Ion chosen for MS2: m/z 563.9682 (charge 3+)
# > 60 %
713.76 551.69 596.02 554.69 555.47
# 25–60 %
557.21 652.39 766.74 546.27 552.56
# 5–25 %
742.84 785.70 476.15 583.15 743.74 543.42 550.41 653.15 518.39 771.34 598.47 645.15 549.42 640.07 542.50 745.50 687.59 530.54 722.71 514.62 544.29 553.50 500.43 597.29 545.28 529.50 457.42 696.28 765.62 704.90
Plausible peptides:
#1 TYFNHGGILHYVLR [99%]
Molecular formula: C80H116N22O19
Theoretical neutral mass: 1688.8787 Da
Matched intensity: 22%
Backbone bonds with an ion: 8 of 13
Neutral mass: 1688.883 Da
Explained peaks: 713.76 = y12++; 652.39 = b11++; 583.15 = y10++; 550.41 = y4+; 640.07 = y11++; 687.59 = y5+; 514.62 = y9++; 457.42 = y7++

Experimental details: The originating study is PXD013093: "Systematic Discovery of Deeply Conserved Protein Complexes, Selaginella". Origin (species): Selaginella moellendorffii. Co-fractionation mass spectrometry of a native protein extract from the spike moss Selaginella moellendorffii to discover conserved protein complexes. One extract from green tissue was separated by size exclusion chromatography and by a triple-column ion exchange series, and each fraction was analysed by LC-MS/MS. Sample conditions: run type: fraction series; material: green tissue; extract: native protein extract, size exclusion chromatography; fraction: SEC fraction 20. Digested with trypsin. These spectra were measured on Orbitrap Fusion Lumos. Fragment masses are of low resolution, good to about 0.5 m/z.